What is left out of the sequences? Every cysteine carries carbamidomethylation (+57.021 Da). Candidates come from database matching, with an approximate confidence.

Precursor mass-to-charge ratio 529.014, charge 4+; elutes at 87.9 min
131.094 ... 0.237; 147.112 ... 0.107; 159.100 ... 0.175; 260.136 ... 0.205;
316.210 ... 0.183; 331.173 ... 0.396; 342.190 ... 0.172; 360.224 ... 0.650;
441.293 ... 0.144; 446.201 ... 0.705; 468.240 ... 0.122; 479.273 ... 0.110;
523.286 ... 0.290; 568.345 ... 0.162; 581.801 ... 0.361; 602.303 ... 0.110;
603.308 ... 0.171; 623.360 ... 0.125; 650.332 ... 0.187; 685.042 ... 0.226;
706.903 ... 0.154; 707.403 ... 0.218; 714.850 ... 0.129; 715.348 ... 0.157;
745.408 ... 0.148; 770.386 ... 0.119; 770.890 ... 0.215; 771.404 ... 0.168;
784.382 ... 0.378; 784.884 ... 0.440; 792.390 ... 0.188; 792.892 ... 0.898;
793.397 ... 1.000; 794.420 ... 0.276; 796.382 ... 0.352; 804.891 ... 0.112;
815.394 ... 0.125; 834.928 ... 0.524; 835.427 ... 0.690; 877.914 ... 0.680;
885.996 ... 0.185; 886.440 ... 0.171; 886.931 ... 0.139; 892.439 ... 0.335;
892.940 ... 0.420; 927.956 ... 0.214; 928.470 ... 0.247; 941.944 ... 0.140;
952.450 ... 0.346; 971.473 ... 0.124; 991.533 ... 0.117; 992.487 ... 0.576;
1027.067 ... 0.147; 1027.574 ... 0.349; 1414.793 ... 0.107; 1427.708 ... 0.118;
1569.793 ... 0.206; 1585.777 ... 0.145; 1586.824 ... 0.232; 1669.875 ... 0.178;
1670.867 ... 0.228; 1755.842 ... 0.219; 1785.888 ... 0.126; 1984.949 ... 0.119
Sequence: TLQYYEHQVIGYRDAEK, probability 0.99
Modified residues: none; Elemental formula: C95H141N25O30; Bond coverage: 12 of 16; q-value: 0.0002; Protein match: Guanylate cyclase soluble subunit alpha-2 (Gucy1a2, F8VQK3); Position in protein: 110-126; Taxon: Mus musculus; Precursor neutral mass: 2112.027 Da
Explained peaks:
131.094  z1
147.112  y1
260.136  z2
331.173  z3
360.224  c3
446.201  z4
468.240  z8++
523.286  c4
581.801  z10++
602.303  z5
603.308  z5+H
650.332  z11++
714.850  z12++
715.348  z12++ isotope
796.382  z13++
815.394  c6
834.928  c13++
835.427  c13++ isotope
877.914  z14++
892.439  c14++
892.940  c14++ isotope
927.956  c15++
941.944  z15++
952.450  c7
992.487  c16++
1755.842  z14+H

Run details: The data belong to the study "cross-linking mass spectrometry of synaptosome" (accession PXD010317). Taxonomy: Mus musculus. The sample was digested using trypsin. The instrument in this experiment was LTQ Orbitrap Elite; ions were fragmented by ETD.